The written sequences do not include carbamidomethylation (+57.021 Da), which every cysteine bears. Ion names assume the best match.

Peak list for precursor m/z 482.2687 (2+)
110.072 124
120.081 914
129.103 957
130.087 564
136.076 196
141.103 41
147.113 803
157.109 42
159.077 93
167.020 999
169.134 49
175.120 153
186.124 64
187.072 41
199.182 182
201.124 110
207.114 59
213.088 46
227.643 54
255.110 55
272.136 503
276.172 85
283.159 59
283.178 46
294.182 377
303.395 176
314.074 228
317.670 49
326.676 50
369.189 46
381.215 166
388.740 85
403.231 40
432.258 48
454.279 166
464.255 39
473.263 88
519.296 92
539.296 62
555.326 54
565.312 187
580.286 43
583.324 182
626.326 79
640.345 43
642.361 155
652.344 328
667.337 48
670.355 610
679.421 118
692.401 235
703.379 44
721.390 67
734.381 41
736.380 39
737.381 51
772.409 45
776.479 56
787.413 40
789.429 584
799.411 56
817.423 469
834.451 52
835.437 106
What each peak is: {"147.113": "y1", "294.182": "y2", "381.215": "y3", "692.401": "y6", "272.136": "b2", "369.189": "b3", "583.324": "b5", "670.355": "b6", "817.423": "b7", "129.103": "y1-H2O", "130.087": "y1-NH3", "276.172": "y2-H2O", "464.255": "y4-H2O", "255.110": "b2-NH3", "565.312": "b5-H2O", "283.159": "b5-H2O++", "652.344": "b6-H2O", "326.676": "b6-H2O++", "799.411": "b7-H2O", "555.326": "a5", "642.361": "a6", "789.429": "a7", "473.263": "precursor-H2O++", "213.088": "int. DP", "120.081": "imm. F"}
Proposed sequence: RDPITSFK - 0.99
Modifications: none; Molecular formula: C43H70N12O13; Mass error: +4.5 ppm; Bond coverage: 5 of 7; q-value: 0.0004; From protein: Pyruvate dehydrogenase E1 component subunit alpha (Pdha1, Q7KVX1); Organism: Drosophila melanogaster; Residues whose order the peaks leave open: R1-D2, I4-T5

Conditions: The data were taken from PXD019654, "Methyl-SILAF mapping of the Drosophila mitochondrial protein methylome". The sample was taken from Drosophila melanogaster. The protease here was trypsin. Fragmentation | HCD.